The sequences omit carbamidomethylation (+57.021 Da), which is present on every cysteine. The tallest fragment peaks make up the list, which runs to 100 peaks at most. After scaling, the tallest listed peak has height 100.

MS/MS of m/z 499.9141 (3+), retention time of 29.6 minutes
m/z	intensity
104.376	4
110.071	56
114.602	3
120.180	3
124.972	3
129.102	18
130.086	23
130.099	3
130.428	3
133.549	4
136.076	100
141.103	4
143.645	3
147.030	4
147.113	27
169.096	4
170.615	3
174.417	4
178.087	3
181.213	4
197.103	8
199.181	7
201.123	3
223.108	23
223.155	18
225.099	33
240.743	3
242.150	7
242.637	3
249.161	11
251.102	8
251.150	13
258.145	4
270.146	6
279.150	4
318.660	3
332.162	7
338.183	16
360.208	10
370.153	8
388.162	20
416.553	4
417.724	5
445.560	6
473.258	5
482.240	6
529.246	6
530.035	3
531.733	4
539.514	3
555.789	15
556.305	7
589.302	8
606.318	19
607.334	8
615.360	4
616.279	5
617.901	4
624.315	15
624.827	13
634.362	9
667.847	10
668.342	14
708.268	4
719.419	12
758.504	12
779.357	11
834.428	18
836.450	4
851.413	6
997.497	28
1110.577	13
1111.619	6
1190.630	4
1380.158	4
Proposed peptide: YSHLYDLSRSEK, probability 99%
Modified residues: none
Formula: C66H100N18O22
Mass error: -3.7 ppm
Bond coverage: 8 of 11
Species: Homo sapiens
Ion assignments: 110.071 is imm(H); 129.102 is y1-H2O; 130.086 is y1-NH3; 136.076 is imm(Y); 147.113 is y1; 197.103 is internal SH-CO; 201.123 is internal LS; 223.108 is a2; 223.155 is internal HL-CO; 225.099 is internal SH; 251.102 is b2; 251.150 is internal HL; 258.145 is y2-H2O; 338.183 is internal SHL; 360.208 is y6 2+; 370.153 is b3-H2O; 388.162 is b3; 416.553 is y10 3+; 417.724 is y7 2+; 445.560 is y11 3+; 555.789 is y9 2+; 589.302 is y5-NH3; 606.318 is y5; 624.315 is y10 2+; 667.847 is y11 2+; 719.419 is y6; 834.428 is y7; 997.497 is y8; 1110.577 is y9

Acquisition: In terms of species, the sample is from Homo sapiens. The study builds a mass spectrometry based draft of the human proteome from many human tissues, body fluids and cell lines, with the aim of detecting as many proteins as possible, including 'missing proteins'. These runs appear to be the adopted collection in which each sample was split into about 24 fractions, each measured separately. The sample was digested using trypsin. Fragmented by HCD.